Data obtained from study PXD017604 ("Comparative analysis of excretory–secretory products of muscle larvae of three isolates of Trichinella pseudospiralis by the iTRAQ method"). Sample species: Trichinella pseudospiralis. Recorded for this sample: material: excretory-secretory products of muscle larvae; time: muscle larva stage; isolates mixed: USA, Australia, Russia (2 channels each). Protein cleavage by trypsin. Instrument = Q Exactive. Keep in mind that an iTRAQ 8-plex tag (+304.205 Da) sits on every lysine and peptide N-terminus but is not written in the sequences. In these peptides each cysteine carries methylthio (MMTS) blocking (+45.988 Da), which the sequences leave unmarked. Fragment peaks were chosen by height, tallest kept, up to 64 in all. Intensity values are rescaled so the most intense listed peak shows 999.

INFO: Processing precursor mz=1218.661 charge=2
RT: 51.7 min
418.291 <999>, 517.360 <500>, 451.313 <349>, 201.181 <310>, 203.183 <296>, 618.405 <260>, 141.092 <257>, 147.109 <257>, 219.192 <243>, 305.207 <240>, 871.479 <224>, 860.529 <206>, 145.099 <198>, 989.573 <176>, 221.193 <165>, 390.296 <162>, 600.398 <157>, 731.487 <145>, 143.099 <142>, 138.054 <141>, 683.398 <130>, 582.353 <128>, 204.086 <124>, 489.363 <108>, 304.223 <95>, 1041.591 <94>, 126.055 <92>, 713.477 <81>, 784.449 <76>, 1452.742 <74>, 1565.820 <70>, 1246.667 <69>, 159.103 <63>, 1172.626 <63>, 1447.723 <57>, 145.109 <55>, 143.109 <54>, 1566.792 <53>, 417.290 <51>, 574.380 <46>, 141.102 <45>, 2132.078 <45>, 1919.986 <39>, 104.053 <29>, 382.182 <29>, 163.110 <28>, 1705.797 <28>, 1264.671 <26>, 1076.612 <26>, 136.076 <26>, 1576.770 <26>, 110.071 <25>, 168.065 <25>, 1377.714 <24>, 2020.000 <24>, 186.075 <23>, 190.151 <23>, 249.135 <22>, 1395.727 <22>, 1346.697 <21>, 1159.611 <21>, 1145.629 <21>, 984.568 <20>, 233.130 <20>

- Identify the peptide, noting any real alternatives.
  {"LVTLEESSTMGISTTMK": "very likely", "LVTLEETSSMGISTTMK": "long shot"}
More than one sequence is compatible with the scan.

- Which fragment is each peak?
  451.313  y1
582.353  y2
683.398  y3
784.449  y4
871.479  y5
984.568  y6
1041.591  y7
1172.626  y8
1447.723  y11
1576.770  y12
1705.797  y13
418.291  b1
517.360  b2
618.405  b3
731.487  b4
860.529  b5
989.573  b6
1076.612  b7
1264.671  b9
1395.727  b10
1452.742  b11
1565.820  b12
600.398  b3-H2O
713.477  b4-H2O
1145.629  b8-H2O
1246.667  b9-H2O
1377.714  b10-H2O
390.296  a1
489.363  a2
104.053  imm(M)
305.207  cleaved tag

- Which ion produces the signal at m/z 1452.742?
  Peak at m/z 1452.742, assigned b11: the first 11 residues (LVTLEESSTMG), charge 1+.

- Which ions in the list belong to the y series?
  y1, y2, y3, y4, y5, y6, y7, y8, y11, y12 and y13.

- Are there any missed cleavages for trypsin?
  No.

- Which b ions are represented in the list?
  b1, b2, b3, b4, b5, b6, b7, b9, b10, b11 and b12.